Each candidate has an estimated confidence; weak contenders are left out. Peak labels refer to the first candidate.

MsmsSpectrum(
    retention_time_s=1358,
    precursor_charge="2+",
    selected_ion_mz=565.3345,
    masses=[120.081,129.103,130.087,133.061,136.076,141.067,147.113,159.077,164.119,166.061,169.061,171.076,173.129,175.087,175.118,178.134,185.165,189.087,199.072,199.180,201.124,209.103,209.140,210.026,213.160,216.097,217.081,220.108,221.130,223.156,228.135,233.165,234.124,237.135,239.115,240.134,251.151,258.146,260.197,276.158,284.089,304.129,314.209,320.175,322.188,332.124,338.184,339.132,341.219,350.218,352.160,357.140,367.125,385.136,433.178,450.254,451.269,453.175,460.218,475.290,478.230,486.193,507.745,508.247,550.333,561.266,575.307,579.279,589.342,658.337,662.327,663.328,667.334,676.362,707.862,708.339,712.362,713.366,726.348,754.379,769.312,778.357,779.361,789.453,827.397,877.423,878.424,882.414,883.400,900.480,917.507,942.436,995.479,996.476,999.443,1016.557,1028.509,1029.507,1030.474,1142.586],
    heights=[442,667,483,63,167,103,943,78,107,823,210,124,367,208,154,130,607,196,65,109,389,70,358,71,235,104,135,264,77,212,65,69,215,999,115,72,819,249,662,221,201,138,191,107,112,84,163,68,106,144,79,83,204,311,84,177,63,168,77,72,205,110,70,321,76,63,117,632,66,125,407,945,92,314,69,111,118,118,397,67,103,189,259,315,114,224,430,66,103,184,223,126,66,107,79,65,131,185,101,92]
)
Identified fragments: y_1 = 147.11 | y_2 = 260.20 | y_4 = 475.29 | y_6 = 676.36 | y_7 = 789.45 | y_8 = 917.51 | b_2 = 213.16 | b_3 = 341.22 | y_1-18 = 129.10 | y_1-17 = 130.09 | y_8-17 = 900.48 | y_8-18^2 = 450.25 | a_2 = 185.17
Possible sequences: {"IVQLSNTNIK": "confident"}
Modified residues: none; Calculated mass: 1128.6503 Da; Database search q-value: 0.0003; Measured neutral mass: 1128.654 Da; Residues whose order the peaks leave open: I1-V2, S5-N6, T7-N8
Probably co-isolated: VHTVLISTQHAEDIK [z=3] - b_2 = 237.14 | b_3 = 338.18 | b_5 = 550.33 | y_5 = 575.31 | y_6 = 712.36 | y_9 = 1028.51

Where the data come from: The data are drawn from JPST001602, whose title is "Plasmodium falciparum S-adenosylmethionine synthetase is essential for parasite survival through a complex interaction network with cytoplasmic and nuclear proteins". The study characterises S-adenosylmethionine synthetase (PfSAMS) of Plasmodium falciparum with a conditional knockdown and proximity-dependent biotin identification (BioID). Parasite lines expressing PfSAMS fused to GFP-BirA were biotin-labelled, and biotinylated proteins from schizonts or gametocytes were enriched on streptavidin and compared with controls to define the PfSAMS interaction network. Recorded for this sample: organism: Plasmodium falciparum; strain: NF54; extract: streptavidin pull-down of biotinylated proteins; method: nanoLC-MS/MS Orbitrap Exploris 480 DDA positive mode. Peptides were produced with trypsin as the protease. Fragmentation by HCD.